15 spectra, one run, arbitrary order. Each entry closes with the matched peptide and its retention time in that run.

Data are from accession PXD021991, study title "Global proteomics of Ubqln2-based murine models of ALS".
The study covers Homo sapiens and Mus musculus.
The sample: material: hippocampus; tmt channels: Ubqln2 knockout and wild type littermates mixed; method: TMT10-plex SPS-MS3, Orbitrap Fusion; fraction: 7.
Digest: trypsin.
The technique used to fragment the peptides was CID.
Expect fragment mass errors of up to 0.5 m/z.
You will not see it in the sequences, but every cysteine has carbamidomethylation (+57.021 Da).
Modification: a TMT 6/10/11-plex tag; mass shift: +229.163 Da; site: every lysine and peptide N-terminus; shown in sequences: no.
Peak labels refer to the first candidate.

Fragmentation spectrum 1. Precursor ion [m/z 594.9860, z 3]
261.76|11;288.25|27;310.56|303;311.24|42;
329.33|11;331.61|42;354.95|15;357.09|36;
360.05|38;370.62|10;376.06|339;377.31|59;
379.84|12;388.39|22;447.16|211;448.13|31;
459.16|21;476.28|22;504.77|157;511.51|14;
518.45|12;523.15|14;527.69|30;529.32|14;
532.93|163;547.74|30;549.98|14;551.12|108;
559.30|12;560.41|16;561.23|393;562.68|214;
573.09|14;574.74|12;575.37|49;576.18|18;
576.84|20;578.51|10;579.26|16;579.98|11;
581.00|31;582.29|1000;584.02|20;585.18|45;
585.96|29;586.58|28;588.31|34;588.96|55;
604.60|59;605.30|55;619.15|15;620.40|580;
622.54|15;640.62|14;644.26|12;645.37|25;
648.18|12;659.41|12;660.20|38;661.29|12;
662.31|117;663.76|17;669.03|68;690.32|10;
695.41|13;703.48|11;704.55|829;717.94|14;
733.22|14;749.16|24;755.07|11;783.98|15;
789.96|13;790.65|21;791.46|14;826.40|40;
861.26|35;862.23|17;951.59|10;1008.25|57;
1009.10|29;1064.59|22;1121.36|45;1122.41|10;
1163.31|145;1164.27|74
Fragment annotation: y1 +K 376.06, y2 +A 447.16, y3 +Q 575.37, y3 2+ 288.25, y4 +S 662.31, y4 2+ 331.61, y5 2+ +I 388.39, b5 861.26, b6 +F 1008.25, b6 2+ 504.77, b7 +I 1121.36, b7 2+ 561.23, b10 2+ +SQA 704.55, precursor-H2O 3+ 588.96, y2 isotope 448.13, b5 isotope 862.23, b6 isotope 1009.10, b7 isotope 1122.41
Proposed peptides:
#1 ENMEQFISQAK (0.99)
Recorded at 114.9 min

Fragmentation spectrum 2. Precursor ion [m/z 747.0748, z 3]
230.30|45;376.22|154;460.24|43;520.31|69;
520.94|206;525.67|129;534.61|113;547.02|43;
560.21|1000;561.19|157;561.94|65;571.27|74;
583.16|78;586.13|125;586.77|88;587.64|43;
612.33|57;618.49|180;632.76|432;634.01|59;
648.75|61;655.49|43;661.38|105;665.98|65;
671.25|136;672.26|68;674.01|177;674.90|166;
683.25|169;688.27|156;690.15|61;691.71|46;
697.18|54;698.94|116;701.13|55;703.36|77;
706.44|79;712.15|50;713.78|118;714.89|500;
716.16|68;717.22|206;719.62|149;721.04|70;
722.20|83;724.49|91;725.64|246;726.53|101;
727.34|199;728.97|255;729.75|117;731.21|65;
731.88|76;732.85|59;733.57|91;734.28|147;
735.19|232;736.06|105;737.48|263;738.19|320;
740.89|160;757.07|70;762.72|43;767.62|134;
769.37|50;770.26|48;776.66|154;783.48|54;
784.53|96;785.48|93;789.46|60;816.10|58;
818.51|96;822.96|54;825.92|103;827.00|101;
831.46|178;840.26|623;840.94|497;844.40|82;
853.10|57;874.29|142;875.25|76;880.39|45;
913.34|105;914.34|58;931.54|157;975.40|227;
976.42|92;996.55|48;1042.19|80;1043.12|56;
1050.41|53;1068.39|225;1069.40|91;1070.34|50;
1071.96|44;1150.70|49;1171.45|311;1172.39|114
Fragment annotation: y1 +K 376.22, y3 +PS 560.21, y4 +Q 688.27, y5 +W 874.29, y6 +T 975.40, y8 +PV 1171.45, y8 2+ 586.13, b6 844.40, b8 +SH 1068.39, b8 2+ 534.61, b9 2+ +P 583.16, b10 2+ +V 632.76, b11 2+ +T 683.25, b13 2+ +WQ 840.26, y4-NH3 671.25, b7-H2O 913.34, b8-H2O 1050.41, b8-H2O 2+ 525.67, b13-H2O 2+ 831.46, y3 isotope 561.19, y4-NH3 isotope 672.26, y5 isotope 875.25, b7-H2O isotope 914.34, y6 isotope 976.42, b8 isotope 1069.40, y8 isotope 1172.39
Proposed peptides:
#1 ETSPISSHPVTWQPSK (0.99)
Recorded at 91.5 min

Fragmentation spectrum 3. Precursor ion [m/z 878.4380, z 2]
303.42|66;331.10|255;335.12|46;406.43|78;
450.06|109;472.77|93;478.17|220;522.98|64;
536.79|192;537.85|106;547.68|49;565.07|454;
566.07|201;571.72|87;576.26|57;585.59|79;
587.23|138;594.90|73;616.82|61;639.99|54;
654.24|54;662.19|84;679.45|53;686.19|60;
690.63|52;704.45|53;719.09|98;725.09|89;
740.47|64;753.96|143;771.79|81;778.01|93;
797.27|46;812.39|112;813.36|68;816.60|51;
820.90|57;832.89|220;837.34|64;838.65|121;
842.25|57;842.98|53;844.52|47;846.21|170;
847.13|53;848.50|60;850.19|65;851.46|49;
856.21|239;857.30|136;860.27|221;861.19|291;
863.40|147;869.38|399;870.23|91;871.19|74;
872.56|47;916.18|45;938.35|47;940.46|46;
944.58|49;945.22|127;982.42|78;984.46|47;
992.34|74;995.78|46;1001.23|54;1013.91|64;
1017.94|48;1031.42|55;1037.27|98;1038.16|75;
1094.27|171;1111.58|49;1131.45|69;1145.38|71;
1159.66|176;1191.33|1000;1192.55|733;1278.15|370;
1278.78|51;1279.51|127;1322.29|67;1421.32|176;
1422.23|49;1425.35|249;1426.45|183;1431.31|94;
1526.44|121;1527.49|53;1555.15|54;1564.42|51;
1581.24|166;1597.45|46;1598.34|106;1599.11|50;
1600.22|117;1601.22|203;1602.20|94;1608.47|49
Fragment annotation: y2 +CR 335.12, y5 +QYV 725.09, y6 +S 812.39, y6 2+ 406.43, y8 +PQ 1037.27, y9 +G 1094.27, y9 2+ 547.68, y10 +P 1191.33, y11 +S 1278.15, y12 +F 1425.35, b1 +T 331.10, b2 +F 478.17, b3 +S 565.07, b4 +P 662.19, b5 +G 719.09, b8 +PQS 1031.42, b10 +QY 1322.29, b11 +V 1421.32, y10-H2O 2+ 587.23, b12-NH3 1564.42, a2 450.06, a9 1131.45, precursor-H2O 2+ 869.38, b3 isotope 566.07, y6 isotope 813.36, y8 isotope 1038.16, b11 isotope 1422.23, y12 isotope 1426.45
Proposed peptides:
#1 TFSPGPQSQYVCR (0.99)
Recorded at 64.1 min

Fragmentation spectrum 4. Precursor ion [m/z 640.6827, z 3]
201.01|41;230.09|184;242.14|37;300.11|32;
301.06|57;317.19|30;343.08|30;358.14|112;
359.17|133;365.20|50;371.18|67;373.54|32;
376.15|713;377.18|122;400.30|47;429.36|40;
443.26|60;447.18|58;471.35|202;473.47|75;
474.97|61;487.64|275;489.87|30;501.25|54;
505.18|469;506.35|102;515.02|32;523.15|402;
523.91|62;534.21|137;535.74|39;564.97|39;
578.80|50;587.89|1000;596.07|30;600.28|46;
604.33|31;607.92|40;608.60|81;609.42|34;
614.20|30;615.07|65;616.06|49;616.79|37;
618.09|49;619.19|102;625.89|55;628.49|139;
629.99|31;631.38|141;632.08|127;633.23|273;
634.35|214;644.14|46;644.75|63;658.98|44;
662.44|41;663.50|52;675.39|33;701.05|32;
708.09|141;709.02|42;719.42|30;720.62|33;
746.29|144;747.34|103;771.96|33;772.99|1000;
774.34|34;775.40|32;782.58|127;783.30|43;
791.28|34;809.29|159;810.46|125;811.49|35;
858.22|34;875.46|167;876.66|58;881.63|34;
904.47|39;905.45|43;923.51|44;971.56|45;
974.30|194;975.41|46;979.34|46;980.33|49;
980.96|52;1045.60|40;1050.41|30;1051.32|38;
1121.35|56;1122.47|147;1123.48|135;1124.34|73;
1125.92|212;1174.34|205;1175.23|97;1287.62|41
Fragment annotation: y1 +K 376.15, y2 +E 505.18, y3 +Q 633.23, y4 +L 746.29, y5 +E 875.46, b3 +VAT 501.25, b8 974.30, b8 2+ 487.64, b10 +AE 1174.34, b10 2+ 587.89, b11 +L 1287.62, b12 2+ +Q 708.09, b13 2+ +E 772.99, y1-H2O 358.14, y1-NH3 359.17, y7 2+ or b9 2+ 523.15, y1 isotope 377.18, y2 isotope 506.35, y5 isotope 876.66, b8 isotope 975.41, b10 isotope 1175.23
Proposed peptides:
#1 VATSDGDVAELQEK (0.99)
Recorded at 82.1 min

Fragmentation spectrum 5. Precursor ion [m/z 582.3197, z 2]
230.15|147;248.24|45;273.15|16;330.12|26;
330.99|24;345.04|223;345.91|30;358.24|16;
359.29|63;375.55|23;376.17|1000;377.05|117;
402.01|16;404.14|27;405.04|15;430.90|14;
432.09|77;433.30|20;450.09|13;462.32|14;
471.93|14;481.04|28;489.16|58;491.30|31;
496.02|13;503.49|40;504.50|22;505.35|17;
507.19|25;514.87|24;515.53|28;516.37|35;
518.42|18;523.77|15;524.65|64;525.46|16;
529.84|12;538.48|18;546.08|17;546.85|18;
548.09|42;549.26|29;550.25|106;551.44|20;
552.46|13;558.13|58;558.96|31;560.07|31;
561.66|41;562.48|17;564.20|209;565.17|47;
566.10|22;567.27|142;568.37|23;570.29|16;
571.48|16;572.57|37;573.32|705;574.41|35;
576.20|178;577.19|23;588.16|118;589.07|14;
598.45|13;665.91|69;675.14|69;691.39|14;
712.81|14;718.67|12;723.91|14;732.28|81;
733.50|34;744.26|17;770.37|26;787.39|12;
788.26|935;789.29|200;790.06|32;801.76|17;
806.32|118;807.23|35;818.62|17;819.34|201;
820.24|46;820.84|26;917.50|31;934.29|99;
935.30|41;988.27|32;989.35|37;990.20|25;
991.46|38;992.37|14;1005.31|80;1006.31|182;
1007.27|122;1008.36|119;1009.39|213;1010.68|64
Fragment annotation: y1 +K 376.17, y2 +D 491.30, y3 +P 588.16, y5 +GS 732.28, y6 +S 819.34, b1 +D 345.04, b2 +S 432.09, b3 +G 489.16, b4 +S 576.20, b6 +PD 788.26, b4-H2O 558.13, a2 404.14, precursor-H2O 2+ 573.32, y1 isotope 377.05, b4 isotope 577.19, y3 isotope 589.07, b6 isotope 789.29, y6 isotope 820.24
Proposed peptides:
#1 DSGSPDK (0.99)
Recorded at 10.7 min

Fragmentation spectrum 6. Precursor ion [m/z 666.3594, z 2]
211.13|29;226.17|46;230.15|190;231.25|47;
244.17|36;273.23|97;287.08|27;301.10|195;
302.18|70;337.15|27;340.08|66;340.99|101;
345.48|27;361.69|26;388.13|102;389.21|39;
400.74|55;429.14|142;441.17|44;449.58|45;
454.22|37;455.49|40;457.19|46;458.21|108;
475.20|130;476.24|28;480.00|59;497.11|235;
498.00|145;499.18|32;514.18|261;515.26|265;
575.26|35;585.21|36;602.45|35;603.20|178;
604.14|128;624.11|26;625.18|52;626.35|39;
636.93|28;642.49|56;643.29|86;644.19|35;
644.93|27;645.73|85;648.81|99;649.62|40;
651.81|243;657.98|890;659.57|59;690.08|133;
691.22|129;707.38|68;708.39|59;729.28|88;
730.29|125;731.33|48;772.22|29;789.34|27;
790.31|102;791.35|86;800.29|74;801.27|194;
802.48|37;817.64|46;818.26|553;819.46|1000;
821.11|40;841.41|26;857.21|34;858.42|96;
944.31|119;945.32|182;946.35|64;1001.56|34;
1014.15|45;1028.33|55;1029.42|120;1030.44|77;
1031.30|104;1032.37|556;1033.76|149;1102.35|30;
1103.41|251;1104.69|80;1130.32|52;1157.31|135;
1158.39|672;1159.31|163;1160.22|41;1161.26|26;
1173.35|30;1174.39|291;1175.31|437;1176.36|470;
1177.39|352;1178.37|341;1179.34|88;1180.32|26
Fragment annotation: y4 514.18, y6 +SQ 729.28, y7 2+ +Q 429.14, y8 +S 944.31, y9 +S 1031.30, b1 +A 301.10, b2 +S 388.13, b3 +S 475.20, b4 +Q 603.20, b6 +SQ 818.26, y2-NH3 287.08, y4-NH3 497.11, y5-NH3 625.18, b3-H2O 457.19, b4-H2O 585.21, b6-H2O 800.29, b6-NH3 801.27, a1 273.23, a4 575.26, a6 790.31, b3 isotope 476.24
Proposed peptides:
#1 ASSQSQPLER (0.99)
Recorded at 13.3 min

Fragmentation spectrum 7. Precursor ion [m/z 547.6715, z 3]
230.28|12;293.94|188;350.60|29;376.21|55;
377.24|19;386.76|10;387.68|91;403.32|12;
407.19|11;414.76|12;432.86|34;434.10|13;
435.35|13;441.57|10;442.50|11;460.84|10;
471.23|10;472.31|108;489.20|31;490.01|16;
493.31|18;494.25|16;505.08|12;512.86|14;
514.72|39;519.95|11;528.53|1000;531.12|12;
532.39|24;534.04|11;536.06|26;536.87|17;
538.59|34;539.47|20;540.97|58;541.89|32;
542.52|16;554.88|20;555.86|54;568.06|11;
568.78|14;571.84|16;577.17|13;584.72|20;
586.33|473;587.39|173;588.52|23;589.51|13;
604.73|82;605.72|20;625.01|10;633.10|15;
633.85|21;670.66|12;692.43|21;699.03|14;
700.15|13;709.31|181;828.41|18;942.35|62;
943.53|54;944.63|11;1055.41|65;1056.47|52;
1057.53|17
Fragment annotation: y1 +K 376.21, y2 +L 489.20, y3 +P 586.33, y3 2+ or b4 2+ 293.94, y7 2+ or b8 2+ 528.53, y1 isotope 377.24, y3 isotope 587.39
Proposed peptides:
#1 GAVELENLPLK (0.98)
Recorded at 135.7 min

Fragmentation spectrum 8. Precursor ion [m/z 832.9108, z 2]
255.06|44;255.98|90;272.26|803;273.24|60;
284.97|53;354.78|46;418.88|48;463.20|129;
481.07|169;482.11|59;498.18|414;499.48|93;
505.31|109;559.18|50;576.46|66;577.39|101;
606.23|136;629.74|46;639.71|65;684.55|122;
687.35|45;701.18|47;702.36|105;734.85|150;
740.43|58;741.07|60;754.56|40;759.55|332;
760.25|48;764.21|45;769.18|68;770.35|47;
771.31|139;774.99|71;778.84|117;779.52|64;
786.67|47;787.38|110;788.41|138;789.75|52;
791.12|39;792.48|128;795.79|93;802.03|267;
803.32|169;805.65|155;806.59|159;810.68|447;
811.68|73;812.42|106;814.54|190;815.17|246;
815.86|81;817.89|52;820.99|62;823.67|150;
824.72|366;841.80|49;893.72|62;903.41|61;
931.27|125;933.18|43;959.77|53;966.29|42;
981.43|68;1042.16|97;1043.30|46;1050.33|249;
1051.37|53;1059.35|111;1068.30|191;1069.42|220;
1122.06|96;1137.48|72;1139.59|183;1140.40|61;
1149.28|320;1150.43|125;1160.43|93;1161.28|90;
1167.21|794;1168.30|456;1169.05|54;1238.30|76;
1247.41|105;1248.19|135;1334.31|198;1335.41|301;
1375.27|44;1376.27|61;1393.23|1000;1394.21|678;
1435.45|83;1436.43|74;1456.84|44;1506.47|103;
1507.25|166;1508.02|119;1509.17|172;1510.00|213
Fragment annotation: y2 +PR 272.26, y4 +PE 498.18, y7 +SSV 771.31, y8 +C 931.27, y9 +Q 1059.35, y10 +T 1160.43, y11 +S 1247.41, y12 +S 1334.31, b3 +TSS 505.31, b4 +T 606.23, b7 +QCS 981.43, b8 +S 1068.30, b9 +V 1167.21, b11 +PE 1393.23, y2-NH3 255.06, y4-NH3 481.07, b8-H2O 1050.33, b9-H2O 1149.28, b11-NH3 1376.27, precursor-H2O 2+ 823.67, precursor-NH3 2+ 824.72, y4-NH3 isotope 482.11, b9-H2O isotope 1150.43, b9 isotope 1168.30, b11 isotope 1394.21
Proposed peptides:
#1 TSSTQCSSVPEPR (0.99)
Recorded at 23.4 min

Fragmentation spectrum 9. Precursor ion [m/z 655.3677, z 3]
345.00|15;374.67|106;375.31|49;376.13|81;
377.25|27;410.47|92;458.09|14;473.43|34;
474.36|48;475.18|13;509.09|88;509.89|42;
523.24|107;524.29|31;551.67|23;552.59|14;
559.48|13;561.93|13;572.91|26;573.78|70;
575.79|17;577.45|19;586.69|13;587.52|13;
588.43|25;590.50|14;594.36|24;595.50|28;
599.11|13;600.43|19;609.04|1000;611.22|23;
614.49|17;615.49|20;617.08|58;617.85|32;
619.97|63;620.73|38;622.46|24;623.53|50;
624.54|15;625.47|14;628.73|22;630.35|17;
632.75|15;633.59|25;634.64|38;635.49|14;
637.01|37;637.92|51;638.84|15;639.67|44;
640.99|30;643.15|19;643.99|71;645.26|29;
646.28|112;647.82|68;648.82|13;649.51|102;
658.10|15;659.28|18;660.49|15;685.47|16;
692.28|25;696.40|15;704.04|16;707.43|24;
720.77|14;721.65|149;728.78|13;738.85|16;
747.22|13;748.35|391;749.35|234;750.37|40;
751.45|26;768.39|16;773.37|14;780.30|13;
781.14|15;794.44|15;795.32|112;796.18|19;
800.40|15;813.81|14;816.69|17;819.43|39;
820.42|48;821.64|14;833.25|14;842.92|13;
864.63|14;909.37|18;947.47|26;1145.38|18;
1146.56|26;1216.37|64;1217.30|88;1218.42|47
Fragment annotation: y1 +K 376.13, y2 +F 523.24, y3 +A 594.36, y5 +PG 748.35, y5 2+ 374.67, y6 +A 819.43, y6 2+ 410.47, y7 +Q 947.47, b9 2+ 509.09, b11 2+ +QA 609.04, b14 2+ +PGA 721.65, b15 2+ +F 795.32, precursor-H2O 3+ 649.51, y1 isotope 377.25, y2 isotope 524.29, y5 isotope 749.35
Proposed peptides:
#1 TTAASGDLAQAPGAFK (0.99)
Recorded at 101.7 min

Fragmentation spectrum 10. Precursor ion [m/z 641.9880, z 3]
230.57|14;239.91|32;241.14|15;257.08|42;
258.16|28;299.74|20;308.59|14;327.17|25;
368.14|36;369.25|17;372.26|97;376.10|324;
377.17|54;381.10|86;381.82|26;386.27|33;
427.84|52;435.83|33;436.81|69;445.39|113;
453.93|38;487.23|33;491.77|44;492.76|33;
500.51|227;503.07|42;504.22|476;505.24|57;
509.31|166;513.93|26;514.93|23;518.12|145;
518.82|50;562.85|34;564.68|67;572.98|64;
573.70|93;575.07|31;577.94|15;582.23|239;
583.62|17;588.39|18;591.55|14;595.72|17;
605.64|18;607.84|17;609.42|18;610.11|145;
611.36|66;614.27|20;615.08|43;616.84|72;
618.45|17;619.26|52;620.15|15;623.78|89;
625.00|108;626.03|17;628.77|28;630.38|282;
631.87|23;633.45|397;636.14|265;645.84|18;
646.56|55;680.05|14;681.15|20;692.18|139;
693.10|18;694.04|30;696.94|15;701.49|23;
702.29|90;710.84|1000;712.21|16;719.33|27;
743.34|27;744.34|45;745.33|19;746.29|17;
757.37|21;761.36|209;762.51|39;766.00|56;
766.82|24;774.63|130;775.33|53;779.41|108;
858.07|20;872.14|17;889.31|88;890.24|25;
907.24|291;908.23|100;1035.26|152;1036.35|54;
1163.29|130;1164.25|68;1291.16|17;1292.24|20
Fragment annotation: y1 +K 376.10, y2 +Q 504.22, y3 +E 633.45, y4 +Q 761.36, y4 2+ 381.10, y5 +Q 889.31, y8 2+ +SQQ 616.84, y9 2+ +E 681.15, b4 692.18, b5 +S 779.41, b6 +Q 907.24, b7 +Q 1035.26, b7 2+ 518.12, b8 +Q 1163.29, b8 2+ 582.23, b10 2+ +QE 710.84, y2-NH3 487.23, y4-H2O 743.34, y4-NH3 744.34, y5 2+ or b6-H2O 2+ 445.39, y6 2+ or b7-H2O 2+ 509.31, b11 2+ or y11 2+ 774.63, precursor-H2O 3+ 636.14, y2 isotope 505.24, b4 isotope 693.10, y4-NH3 isotope 745.33, y4 isotope 762.51, y5 isotope 890.24, b6 isotope 908.23, b7 isotope 1036.35, b8 isotope 1164.25
Proposed peptides:
#1 M(+15.99)GEESQQQQEQK (0.99)
Recorded at 10.6 min

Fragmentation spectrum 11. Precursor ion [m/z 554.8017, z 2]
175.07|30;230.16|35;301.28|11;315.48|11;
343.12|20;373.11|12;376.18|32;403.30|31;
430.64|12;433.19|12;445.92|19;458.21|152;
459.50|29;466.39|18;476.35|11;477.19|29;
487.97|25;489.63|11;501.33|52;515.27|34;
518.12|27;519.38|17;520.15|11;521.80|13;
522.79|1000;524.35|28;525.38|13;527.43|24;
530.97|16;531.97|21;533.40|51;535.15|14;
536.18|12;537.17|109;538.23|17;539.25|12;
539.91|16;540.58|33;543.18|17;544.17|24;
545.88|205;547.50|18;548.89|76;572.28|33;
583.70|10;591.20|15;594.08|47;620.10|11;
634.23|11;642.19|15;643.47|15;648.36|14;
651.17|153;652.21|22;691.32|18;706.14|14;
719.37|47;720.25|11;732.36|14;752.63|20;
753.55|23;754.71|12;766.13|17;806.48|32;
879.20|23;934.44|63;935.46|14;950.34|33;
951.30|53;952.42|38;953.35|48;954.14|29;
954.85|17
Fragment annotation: y1 +R 175.07, y4 +FSQ 537.17, y5 +N 651.17, b1 +L 343.12, b2 +D 458.21, b3 +N 572.28, b4 +F 719.37, b5 +S 806.48, b6 +Q 934.44, precursor-H2O 2+ 545.88, y4 isotope 538.23, y5 isotope 652.21, b4 isotope 720.25, b6 isotope 935.46
Proposed peptides:
#1 LDNFSQR (0.98)
Recorded at 41.1 min

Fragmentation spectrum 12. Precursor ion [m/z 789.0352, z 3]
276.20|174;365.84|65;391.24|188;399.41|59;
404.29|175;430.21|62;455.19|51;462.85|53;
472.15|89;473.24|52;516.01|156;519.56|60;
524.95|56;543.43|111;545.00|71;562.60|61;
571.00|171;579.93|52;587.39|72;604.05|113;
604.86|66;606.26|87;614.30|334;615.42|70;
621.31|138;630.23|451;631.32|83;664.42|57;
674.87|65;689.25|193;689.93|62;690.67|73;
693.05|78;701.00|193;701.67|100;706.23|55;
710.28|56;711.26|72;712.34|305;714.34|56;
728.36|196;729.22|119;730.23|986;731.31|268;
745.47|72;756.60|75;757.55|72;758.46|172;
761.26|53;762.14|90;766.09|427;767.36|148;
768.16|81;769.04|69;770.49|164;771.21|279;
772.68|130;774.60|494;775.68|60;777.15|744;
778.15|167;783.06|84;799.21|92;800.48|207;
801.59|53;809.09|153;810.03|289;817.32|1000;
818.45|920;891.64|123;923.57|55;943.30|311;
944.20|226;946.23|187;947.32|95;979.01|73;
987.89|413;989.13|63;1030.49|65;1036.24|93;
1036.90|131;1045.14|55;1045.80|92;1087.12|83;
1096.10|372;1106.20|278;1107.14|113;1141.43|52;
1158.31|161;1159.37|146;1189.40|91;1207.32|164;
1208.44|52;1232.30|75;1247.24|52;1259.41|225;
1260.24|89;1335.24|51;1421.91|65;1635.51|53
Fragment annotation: y2 +TR 276.20, y3 +D 391.24, y6 +PNQ 730.23, y6 2+ 365.84, y7 +S 817.32, y8 +E 946.23, y9 +C 1106.20, y10 +T 1207.32, y10 2+ 604.05, b2 +SS 404.29, b4 +PI 614.30, b5 +N 728.36, b7 +SQ 943.30, b8 +S 1030.49, b9 +Q 1158.31, b9 2+ 579.93, b10 +T 1259.41, b10 2+ 630.23, b12 2+ +CE 774.60, b13 +S 1635.51, b16 2+ +PNQ 987.89, b17 2+ +D 1045.80, b18 2+ +T 1096.10, y7-H2O 799.21, b5-NH3 711.26, b9-H2O 2+ 571.00, b10-H2O 2+ 621.31, b12-H2O 2+ 766.09, b16-H2O 2+ 979.01, b18-H2O 2+ 1087.12, precursor-H2O 3+ 783.06, b4 isotope 615.42, b5 isotope 729.22, y6 isotope 731.31, b7 isotope 944.20, y8 isotope 947.32, y9 isotope 1107.14, b9 isotope 1159.37, y10 isotope 1208.44, b10 isotope 1260.24
Proposed peptides:
#1 SSPINSQSQTCESPNQDTR (0.99)
Recorded at 25.3 min

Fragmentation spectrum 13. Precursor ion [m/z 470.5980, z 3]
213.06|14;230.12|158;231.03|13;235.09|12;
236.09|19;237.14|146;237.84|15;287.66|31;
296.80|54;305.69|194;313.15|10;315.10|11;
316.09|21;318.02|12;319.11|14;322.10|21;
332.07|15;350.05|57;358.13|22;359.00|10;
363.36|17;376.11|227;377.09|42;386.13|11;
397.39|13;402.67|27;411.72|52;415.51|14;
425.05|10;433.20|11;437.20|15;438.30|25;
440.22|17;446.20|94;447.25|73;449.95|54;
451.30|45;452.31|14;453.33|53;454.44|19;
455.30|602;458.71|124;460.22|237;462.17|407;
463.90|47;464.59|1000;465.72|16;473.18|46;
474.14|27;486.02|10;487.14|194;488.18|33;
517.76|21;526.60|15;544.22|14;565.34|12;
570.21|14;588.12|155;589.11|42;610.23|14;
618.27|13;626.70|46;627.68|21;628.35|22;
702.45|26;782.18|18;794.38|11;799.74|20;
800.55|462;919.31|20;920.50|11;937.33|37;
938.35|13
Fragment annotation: y1 +K 376.11, y2 +P 473.18, y2 2+ 237.14, y3 2+ +H 305.69, y5 2+ +PD 411.72, y6 2+ +T 462.17, b2 +QE 487.14, b3 +T 588.12, b6 +PDH 937.33, y2-H2O 455.30, y5-H2O 2+ 402.67, b6-H2O 2+ 460.22, precursor-H2O 3+ 464.59, y1 isotope 377.09, b2 isotope 488.18, b3 isotope 589.11, b6 isotope 938.35
Proposed peptides:
#1 QETPDHPK (0.99)
Recorded at 12.6 min

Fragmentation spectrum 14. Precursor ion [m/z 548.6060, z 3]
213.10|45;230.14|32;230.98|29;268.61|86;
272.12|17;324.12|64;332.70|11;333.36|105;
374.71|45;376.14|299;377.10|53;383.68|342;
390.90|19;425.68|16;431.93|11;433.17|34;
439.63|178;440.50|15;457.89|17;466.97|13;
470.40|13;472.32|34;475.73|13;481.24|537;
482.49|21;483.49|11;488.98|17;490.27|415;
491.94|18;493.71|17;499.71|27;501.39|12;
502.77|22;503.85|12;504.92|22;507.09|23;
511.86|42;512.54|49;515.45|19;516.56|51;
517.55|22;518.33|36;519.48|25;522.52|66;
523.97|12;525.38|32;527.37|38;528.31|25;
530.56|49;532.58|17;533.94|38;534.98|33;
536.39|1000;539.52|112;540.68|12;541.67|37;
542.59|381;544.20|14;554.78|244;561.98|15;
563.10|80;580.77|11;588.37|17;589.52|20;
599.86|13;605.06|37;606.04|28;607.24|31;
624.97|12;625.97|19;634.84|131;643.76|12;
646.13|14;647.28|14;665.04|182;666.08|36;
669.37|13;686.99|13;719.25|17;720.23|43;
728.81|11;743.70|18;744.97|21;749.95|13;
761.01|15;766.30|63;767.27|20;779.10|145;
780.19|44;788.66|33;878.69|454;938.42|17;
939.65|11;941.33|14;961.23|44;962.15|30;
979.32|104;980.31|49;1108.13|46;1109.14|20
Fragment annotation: y1 +K 376.14, y2 +C 536.39, y2 2+ 268.61, y3 +E 665.04, y3 2+ 333.36, y4 +T 766.30, y4 2+ 383.68, y5 2+ +V 433.17, b3 +FDD 607.24, b5 +GD 779.10, b6 2+ +V 439.63, b7 +T 979.32, b7 2+ 490.27, b8 2+ +E 554.78, b9 2+ +C 634.84, b7-H2O 2+ 481.24, precursor-H2O 3+ 542.59, y3 isotope 666.08, y4 isotope 767.27, b5 isotope 780.19
Proposed peptides:
#1 FDDGDVTECK (0.99)
Recorded at 66.8 min

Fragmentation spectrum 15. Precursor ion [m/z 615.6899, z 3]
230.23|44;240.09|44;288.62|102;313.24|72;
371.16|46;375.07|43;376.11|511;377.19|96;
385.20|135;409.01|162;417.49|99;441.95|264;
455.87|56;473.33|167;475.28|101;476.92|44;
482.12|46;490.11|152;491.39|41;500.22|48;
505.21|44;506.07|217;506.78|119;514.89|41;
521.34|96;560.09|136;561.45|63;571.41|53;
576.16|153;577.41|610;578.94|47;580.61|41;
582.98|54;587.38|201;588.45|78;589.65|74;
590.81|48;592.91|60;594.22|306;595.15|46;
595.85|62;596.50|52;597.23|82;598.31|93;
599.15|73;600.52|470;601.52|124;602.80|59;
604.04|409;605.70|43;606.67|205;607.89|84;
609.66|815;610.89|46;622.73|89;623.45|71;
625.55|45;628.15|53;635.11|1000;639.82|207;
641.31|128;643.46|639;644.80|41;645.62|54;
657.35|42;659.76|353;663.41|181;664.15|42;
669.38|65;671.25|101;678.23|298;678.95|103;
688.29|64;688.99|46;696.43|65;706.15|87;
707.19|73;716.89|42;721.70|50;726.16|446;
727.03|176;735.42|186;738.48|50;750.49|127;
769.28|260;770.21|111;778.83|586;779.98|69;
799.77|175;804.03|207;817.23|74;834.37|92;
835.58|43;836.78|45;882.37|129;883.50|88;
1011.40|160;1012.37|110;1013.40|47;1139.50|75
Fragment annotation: y1 +K 376.11, y2 +N 490.11, y3 +S 577.41, y4 +E 706.15, y5 +Q 834.37, y6 2+ +E 482.12, y8 2+ +QL 602.80, y9 2+ +L 659.76, b4 641.31, b5 +Q 769.28, b6 +L 882.37, b6 2+ 441.95, b7 +E 1011.40, b7 2+ 506.07, b8 +Q 1139.50, b9 2+ +E 635.11, b10 2+ +S 678.23, b11 2+ +N 735.42, y4-H2O 688.29, b11-H2O 2+ 726.16, a3 500.22, precursor-H2O 3+ 609.66, y1 isotope 377.19, b5 isotope 770.21, b6 isotope 883.50, b7 isotope 1012.37
Proposed peptides:
#1 NLALQLEQESNK (0.99)
Recorded at 107.6 min